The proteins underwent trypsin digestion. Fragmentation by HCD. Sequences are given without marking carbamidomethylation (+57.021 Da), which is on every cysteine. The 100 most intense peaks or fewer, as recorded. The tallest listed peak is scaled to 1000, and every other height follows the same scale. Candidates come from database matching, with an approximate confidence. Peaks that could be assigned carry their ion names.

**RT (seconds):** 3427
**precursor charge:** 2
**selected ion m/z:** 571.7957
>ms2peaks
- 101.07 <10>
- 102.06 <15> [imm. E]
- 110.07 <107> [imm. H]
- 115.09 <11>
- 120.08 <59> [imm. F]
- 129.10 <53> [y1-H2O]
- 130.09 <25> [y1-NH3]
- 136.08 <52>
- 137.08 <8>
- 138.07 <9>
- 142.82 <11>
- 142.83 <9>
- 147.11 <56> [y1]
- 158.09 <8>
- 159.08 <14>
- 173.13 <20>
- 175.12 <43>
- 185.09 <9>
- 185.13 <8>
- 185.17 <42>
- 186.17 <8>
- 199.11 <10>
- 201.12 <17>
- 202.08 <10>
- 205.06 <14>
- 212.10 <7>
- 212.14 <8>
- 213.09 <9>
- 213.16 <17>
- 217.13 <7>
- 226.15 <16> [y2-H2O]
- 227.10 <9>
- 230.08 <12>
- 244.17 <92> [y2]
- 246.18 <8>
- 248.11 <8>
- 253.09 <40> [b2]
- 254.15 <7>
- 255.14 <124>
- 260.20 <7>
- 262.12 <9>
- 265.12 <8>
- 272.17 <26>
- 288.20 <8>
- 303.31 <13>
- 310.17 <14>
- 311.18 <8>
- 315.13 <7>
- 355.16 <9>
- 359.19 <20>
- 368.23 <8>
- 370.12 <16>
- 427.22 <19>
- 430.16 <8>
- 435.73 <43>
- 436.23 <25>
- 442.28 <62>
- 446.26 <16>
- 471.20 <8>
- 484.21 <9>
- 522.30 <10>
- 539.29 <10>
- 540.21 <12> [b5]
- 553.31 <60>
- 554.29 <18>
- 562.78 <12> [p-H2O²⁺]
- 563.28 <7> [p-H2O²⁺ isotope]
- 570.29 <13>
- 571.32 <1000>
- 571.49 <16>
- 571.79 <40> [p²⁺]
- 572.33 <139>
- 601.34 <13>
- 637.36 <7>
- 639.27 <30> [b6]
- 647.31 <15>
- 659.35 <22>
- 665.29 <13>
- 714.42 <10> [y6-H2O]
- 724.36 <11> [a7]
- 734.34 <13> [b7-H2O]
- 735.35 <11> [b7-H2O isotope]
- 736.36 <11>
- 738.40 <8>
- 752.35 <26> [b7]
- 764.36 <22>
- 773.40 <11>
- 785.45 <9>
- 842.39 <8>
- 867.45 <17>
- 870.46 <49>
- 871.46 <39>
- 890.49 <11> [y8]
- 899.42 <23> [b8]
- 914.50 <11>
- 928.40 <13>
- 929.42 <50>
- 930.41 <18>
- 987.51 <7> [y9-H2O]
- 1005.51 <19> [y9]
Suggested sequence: HDTGEVLFPK
Estimated confidence: 99%
Could also be: none in contention
Calculated mass: 1141.5768 Da; Mass error: +0.1 ppm; Intensity explained: 22%; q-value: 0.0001; Residues whose order the peaks leave open: T3-E5